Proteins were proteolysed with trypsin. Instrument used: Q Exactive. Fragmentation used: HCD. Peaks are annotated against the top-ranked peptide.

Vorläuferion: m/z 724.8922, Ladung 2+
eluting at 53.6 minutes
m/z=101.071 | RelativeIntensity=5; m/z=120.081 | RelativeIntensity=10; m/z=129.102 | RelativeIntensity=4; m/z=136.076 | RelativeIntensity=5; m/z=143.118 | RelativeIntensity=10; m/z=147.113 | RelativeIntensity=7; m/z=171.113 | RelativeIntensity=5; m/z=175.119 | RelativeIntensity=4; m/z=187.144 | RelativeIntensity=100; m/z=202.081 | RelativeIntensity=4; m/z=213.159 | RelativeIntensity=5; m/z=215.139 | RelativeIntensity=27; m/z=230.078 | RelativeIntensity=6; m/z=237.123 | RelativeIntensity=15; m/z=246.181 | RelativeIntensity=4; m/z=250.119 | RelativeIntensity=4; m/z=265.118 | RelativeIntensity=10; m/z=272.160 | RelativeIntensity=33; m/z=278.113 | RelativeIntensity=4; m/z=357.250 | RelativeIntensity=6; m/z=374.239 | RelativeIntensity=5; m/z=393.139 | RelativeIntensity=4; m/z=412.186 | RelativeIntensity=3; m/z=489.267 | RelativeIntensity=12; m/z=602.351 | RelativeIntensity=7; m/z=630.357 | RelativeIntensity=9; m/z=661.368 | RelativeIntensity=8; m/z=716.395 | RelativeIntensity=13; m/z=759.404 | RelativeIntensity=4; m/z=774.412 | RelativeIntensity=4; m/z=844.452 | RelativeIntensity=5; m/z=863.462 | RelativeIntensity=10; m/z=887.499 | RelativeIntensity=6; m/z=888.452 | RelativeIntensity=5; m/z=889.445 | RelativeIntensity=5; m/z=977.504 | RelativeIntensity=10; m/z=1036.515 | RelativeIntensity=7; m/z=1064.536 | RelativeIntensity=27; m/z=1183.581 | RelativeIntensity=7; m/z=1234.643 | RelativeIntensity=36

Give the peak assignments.
187.14 is a2; 1234.64 is y11; 272.16 is b3; 1064.54 is y9; 215.14 is b2; 716.40 is y6; 489.27 is y4; 120.08 is Imm-F; 143.12 is int. IG-CO; 863.46 is y7; 977.50 is y8; 147.11 is y1; 602.35 is y5; 374.24 is y3; 171.11 is int. IG; 101.07 is Imm-Q; 202.08 is int. SN; 129.10 is y1-H2O; 246.18 is y2

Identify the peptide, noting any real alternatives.
TIGLSNFNIDQVK (confidence 99%)

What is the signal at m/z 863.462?
m/z 863.462 represents y7, namely the last 7 residues (FNIDQVK), charge 1+.